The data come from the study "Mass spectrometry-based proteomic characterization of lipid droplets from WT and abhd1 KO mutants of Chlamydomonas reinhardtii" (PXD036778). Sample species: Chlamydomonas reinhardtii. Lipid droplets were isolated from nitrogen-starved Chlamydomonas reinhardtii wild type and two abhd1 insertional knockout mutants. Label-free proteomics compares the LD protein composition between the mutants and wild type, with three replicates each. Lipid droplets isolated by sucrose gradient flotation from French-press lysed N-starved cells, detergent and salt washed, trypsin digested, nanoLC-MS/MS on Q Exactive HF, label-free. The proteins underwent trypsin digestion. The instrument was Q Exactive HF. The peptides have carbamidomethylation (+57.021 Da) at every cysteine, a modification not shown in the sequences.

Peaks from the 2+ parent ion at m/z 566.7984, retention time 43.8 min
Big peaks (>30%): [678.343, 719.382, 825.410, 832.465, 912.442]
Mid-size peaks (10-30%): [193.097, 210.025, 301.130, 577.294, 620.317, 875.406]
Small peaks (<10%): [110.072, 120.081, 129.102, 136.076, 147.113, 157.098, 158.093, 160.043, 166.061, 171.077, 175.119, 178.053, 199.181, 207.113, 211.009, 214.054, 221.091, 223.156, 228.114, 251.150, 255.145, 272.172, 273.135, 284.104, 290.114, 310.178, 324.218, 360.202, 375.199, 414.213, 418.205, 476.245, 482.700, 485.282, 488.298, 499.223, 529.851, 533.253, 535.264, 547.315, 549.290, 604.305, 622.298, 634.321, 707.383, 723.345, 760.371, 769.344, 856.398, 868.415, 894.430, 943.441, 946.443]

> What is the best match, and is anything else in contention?
YHLVANYPR - almost certain

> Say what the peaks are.
mz,ion
175.119,y1+
272.172,y2+
620.317,y5+
719.382,y6+
832.465,y7+
301.130,b2+
414.213,b3+
158.093,y1-NH3+
255.145,y2-NH3+
418.205,y3-NH3+
273.135,a2+
223.156,HL-CO internal
251.150,HL internal
110.072,H immonium
136.076,Y immonium
Probably mixed in: GYSFTTTAER [z=2] - b2+ 221.091, y3+ 375.199, y4+ 476.245, y5+ 577.294, y6+ 678.343, y7+ 825.410, y8+ 912.442